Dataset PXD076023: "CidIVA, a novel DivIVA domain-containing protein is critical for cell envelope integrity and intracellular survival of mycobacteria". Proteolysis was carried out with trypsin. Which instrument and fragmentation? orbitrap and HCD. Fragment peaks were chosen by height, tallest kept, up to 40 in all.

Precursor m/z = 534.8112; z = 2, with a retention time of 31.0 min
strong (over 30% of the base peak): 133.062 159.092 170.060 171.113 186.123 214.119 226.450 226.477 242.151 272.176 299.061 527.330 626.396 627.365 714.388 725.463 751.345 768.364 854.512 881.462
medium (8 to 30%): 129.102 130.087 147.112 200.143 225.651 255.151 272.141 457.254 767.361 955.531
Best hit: LGALSGLAGPGR
Posterior probability: 0.99
Modified residues: none
Molecular formula: C46H81N15O14
Precursor error: -0.8 ppm
Bond coverage: 6 of 11
What each peak is: 171.113 = b2, 242.151 = b3, 457.254 = y5, 627.365 = y7, 714.388 = y8, 955.531 = y11